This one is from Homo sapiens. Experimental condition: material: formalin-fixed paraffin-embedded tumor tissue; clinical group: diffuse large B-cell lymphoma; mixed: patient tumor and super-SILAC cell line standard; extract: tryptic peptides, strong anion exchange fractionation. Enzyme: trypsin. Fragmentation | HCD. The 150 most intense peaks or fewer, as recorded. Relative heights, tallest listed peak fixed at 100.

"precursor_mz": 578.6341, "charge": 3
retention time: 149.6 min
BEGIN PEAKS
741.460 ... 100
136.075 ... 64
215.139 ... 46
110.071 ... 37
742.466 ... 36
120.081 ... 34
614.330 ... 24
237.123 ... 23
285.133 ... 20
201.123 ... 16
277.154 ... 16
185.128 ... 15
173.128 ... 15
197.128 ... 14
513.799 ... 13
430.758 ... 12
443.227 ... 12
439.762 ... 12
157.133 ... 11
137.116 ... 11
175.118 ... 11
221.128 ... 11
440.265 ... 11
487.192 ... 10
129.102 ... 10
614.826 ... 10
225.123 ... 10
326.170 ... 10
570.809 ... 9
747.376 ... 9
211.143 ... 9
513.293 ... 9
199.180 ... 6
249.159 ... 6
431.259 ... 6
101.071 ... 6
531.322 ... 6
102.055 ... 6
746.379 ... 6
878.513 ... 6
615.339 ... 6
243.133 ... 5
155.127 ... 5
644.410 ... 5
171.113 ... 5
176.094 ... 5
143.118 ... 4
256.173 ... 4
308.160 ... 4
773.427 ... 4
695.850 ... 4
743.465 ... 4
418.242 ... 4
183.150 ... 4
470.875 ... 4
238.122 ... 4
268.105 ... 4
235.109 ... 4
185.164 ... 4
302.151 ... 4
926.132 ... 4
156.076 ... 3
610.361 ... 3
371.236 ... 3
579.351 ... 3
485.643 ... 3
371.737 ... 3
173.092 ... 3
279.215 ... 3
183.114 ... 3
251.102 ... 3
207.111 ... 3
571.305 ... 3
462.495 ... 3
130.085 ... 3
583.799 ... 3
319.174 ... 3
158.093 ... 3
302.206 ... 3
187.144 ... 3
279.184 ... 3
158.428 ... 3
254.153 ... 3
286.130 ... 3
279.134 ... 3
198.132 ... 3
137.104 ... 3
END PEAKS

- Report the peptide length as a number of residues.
  Residues: 15.

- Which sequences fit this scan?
  * ELTYSN[Deamidated]FHPLLVSGR - 99%

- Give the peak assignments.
  175.118 y1+ +R | 319.174 y3+ +SG | 418.242 y4+ +V | 531.322 y5+ +L | 644.410 y6+ +L | 741.460 y7+ +P | 371.236 y7++ | 878.513 y8+ +H | 439.762 y8++ | 513.293 y9++ +F | 570.809 y10++ +N[Deamidated] | 614.330 y11++ +S | 695.850 y12++ +Y | 746.379 y13++ +T | 243.133 b2+ +EL | 158.093 y1-NH3+ | 302.151 y3-NH3+ | 430.758 y8-H2O++ | 225.123 b2-H2O+ | 326.170 b3-H2O+ | 102.055 a1+ | 215.139 a2+ | 183.150 int PL-CO | 211.143 int PL | 251.102 int YS | 285.133 int FH | 487.192 int SN[Deamidated]FH | 110.071 immonium H | 120.081 immonium F | 136.075 immonium Y | 371.737 y7++ 13C | 431.259 y8-H2O++ 13C | 440.265 y8++ 13C | 614.826 y11++ 13C | 742.466 y7+ 13C | 743.465 y7+ 13C2

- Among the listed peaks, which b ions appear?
  b2.

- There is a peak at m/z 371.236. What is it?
  Ion y7++ is the peak at m/z 371.236: the last 7 residues (PLLVSGR), charge 2+.

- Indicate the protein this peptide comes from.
  Lymphocyte antigen 75 (LY75, O60449), residues 1030 to 1044.